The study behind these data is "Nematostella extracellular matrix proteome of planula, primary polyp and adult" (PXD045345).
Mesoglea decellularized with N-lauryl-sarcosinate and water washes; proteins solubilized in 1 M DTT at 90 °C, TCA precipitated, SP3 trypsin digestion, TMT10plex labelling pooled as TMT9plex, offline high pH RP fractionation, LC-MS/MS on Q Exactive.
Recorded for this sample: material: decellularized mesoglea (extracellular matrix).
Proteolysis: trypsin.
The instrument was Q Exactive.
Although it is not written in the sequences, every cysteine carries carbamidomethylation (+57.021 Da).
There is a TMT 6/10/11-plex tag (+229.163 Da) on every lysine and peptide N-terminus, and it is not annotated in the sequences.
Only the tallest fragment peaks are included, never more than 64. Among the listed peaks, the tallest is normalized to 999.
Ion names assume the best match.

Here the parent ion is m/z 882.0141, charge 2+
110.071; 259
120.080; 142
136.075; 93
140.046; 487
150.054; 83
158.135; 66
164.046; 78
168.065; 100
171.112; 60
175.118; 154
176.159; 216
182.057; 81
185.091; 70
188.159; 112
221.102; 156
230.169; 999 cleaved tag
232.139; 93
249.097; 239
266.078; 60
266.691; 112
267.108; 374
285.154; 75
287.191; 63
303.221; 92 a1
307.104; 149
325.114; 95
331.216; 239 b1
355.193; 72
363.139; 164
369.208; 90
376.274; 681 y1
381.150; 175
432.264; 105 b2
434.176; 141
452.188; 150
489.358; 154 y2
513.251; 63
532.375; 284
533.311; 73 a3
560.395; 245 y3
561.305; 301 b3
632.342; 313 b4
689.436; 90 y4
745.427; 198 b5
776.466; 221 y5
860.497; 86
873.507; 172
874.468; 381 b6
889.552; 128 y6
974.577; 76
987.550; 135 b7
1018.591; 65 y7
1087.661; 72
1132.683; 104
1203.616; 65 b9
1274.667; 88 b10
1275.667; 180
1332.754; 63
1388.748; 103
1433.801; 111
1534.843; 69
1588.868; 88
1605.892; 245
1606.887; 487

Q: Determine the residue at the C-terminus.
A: K = lysine.

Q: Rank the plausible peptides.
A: TTEALEISEAIK
Estimated probability: 0.99

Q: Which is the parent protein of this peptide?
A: LRRC8 pannexin-like TM region domain-containing protein (NEMVEDRAFT_v1g11702, A7SYJ2), residues 217 to 228.

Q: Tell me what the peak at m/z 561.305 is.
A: Peak at m/z 561.305, assigned b3: the first 3 residues (TTE), charge 1+.